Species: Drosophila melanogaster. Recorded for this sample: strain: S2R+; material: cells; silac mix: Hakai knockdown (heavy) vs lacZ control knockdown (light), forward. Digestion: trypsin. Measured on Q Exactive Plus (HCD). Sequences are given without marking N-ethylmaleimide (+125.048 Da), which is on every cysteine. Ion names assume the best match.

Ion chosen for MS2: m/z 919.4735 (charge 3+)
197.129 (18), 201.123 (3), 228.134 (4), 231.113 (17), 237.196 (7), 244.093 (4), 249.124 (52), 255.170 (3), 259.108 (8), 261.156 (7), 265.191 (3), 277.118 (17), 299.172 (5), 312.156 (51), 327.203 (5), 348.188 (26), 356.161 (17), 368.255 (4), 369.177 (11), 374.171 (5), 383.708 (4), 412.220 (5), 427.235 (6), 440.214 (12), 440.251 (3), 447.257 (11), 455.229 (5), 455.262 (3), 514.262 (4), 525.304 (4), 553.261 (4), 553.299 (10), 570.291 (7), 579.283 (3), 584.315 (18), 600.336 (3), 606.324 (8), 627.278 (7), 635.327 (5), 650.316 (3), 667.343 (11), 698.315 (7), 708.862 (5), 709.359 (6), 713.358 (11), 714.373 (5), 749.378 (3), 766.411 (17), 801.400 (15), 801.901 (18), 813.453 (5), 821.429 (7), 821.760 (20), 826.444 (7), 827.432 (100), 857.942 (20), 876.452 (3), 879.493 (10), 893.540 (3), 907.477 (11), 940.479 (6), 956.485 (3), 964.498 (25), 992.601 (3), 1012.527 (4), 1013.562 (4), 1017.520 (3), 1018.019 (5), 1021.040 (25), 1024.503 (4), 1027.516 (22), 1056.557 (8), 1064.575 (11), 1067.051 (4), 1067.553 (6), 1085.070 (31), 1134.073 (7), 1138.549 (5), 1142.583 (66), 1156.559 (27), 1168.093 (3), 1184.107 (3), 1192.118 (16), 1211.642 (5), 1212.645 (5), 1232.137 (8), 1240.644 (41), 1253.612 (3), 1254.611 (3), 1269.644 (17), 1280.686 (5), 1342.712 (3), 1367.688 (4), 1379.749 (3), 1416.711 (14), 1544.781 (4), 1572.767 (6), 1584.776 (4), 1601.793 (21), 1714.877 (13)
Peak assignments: y2+ +NK 261.156, y3+ +S 348.188, y4+ +V 447.257, y5+ +H 584.315, y6+ +E 713.358, y7+ +L 826.444, y8+ +N 940.479, y9+ +S 1027.516, y9++ 514.262, y10+ +E 1156.559, y11+ +L 1269.644, y11++ 635.327, y12+ +F 1416.711, y12++ 708.862, y13+ +Q 1544.781, y14+ +G 1601.793, y14++ 801.400, y15+ +L 1714.877, y15++ 857.942, y16++ +V 907.477, y17++ +N 964.498, y18++ +L 1021.040, y19++ +A 1056.557, y20++ +G 1085.070, y21++ +D 1142.583, y22++ +V 1192.118, y23++ +P 1240.644, y23+++ 827.432, y24+++ +F 876.452, b2+ +EF 277.118, b3+ +P 374.171, y10-H2O+ 1138.549, y14-NH3+ 1584.776, y18-NH3++ 1012.527, y21-NH3++ 1134.073, y23-NH3++ 1232.137, b2-H2O+ 259.108, b3-H2O+ 356.161, b4-H2O+ 455.229, b6-H2O+ 627.278, b7-H2O+ 698.315, b10-H2O+ 1024.503, a2+ 249.124, internal PV 197.129, internal LN 228.134, internal DGA 244.093, internal ALN 299.172, internal PVD 312.156, internal LNV 327.203, internal PVDG 369.177, internal PVDGA 440.214, internal PVDGAL 553.299, y12++ M+1 709.359, y14++ M+1 801.901
Interpretation: EFPVDGALNVLGQFLESNLEHVSNK 0.99
Modified residues: none | Molecular formula: C123H190N32O40 | Precursor error: +6.1 ppm | Bonds covered: 23 of 24 | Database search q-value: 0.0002 | Observed mass: 2755.399 Da